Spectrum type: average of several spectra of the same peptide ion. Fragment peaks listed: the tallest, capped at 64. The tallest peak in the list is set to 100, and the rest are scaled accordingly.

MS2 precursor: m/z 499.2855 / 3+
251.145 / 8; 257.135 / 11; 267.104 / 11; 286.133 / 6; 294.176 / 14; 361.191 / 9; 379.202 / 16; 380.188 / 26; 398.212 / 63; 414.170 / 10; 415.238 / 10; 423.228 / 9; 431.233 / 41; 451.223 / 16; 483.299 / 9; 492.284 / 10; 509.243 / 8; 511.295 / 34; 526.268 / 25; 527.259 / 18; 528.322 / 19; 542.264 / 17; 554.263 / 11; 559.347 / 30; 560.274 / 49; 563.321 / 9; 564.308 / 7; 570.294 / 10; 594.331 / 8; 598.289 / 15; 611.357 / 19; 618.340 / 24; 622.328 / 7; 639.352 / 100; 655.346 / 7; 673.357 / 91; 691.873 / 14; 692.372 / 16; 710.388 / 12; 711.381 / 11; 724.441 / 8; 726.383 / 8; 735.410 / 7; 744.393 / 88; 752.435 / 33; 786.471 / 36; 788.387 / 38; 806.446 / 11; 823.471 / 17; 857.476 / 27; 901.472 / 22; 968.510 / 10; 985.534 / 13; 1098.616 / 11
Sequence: LFHLQIALEHFK (confident, 99%)
Calculated mass: 1494.8347 Da
Bonds covered: 10 of 11
Order not fixed by the main ion series: F11-K12
Fragment assignments:
251.15 → internal HL
267.10 → internal EH
294.18 → y2
379.20 → internal HLQ
380.19 → internal LEH
398.21 → b3
414.17 → internal EHF
431.23 → y3
451.22 → internal ALEH
483.30 → a4
492.28 → internal HLQI
511.30 → b4
526.27 → internal FHLQ
527.26 → internal LEHF
542.26 → y4-H2O
560.27 → y4
611.36 → a5
618.34 → y10²⁺
622.33 → b5-NH3
639.35 → b5
655.35 → y5-H2O
673.36 → y5
691.87 → y11²⁺
692.37 → y11²⁺ isotope
724.44 → a6
726.38 → y6-H2O
735.41 → b6-NH3
744.39 → y6
752.44 → b6
806.45 → b7-NH3
823.47 → b7
857.48 → y7
968.51 → y8-NH3
985.53 → y8
1098.62 → y9

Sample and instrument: The sample under study is from Zea mays. Method used for fragmentation: CID.